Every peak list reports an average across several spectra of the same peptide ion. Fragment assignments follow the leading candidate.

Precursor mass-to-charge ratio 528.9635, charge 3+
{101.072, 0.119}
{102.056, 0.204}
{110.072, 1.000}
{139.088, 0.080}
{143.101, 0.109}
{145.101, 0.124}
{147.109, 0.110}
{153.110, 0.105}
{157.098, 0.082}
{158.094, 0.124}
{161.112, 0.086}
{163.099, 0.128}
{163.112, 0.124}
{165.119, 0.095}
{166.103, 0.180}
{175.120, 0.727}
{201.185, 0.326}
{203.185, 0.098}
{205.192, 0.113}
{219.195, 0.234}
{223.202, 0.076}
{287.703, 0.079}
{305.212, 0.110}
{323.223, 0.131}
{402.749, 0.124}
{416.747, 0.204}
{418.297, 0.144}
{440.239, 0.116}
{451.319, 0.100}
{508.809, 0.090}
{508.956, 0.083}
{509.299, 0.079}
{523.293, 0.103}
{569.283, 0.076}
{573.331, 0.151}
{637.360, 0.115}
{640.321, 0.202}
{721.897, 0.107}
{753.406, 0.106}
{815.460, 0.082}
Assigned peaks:
y(1) +R: 175.120
y(3) +QH: 440.239
y(4) +E: 569.283
y(5) +A: 640.321
y(6) +I: 753.406
b(1) +[iTRAQ8plex]-L: 418.297
b(2)++ +R: 287.703
b(4)++ +EE: 416.747
b(6)++ +IA: 508.809
b(7)++ +E: 573.331
b(8)++ +Q: 637.360
y(1)-NH3: 158.094
b(4)-NH3: 815.460
precursor-NH3+++: 523.293
imm(Q): 101.072
imm(E): 102.056
imm(H): 110.072
tag ion: 305.212
Assignment: [iTRAQ8plex]-LREEIAEQHR (confidence 99%)
Intensity explained: 58%
Source protein: Formate acetyltransferase 1 (pflB, P09373)
Residues: 220-229
Species: Escherichia coli

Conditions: The sample material stems from Escherichia coli. Fragmentation | HCD.